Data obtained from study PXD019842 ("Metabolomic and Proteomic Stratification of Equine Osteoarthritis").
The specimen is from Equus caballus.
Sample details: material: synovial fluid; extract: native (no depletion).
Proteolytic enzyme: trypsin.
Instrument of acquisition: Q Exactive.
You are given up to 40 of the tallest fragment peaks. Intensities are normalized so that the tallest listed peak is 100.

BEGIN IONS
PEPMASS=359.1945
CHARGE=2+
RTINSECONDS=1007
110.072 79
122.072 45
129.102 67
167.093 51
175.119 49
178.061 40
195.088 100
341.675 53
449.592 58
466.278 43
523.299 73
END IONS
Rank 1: GHGPPPR, probability 95%
Molecular formula: C31H48N12O8; Calculated mass: 716.3718 Da; Error: +3.7 ppm; Matched intensity: 60%; Cleavages seen: 3 of 6; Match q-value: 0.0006; Measured neutral mass: 716.374 Da; Peptide ends: one end was not made by the enzyme; Residues the ladder does not order: G1-H2
Peak annotations: {"110.072": "Imm-H", "167.093": "a2", "175.119": "y1", "195.088": "b2", "466.278": "y4", "523.299": "y5"}